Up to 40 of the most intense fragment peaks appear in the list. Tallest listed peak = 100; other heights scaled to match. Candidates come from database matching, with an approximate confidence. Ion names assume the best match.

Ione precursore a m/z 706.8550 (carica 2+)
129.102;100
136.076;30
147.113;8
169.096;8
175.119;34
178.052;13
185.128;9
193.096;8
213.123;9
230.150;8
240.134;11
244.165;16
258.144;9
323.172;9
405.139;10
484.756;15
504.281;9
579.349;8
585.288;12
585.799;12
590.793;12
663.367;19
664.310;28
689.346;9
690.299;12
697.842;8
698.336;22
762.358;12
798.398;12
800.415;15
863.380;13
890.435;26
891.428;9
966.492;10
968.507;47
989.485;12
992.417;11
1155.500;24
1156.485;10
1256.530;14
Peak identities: y1 +R (175.12), y7 (800.42), y9 +PA (968.51), y9²⁺ (484.76), y11²⁺ +SN (585.29), parent-H2O²⁺ (697.84), parent-NH3²⁺ (698.34)
Matches:
- KDSNPAHNVAGFR (0.90)
Mass error: -0.2 ppm | Bonds covered: 4 of 12 | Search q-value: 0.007

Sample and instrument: Sample from Tenebrio molitor. Sample conditions: material: ovary; time: 1 days post-eclosion. Digestion enzyme: trypsin. The fragmentation method was HCD, and the measurements were made on Q Exactive HF.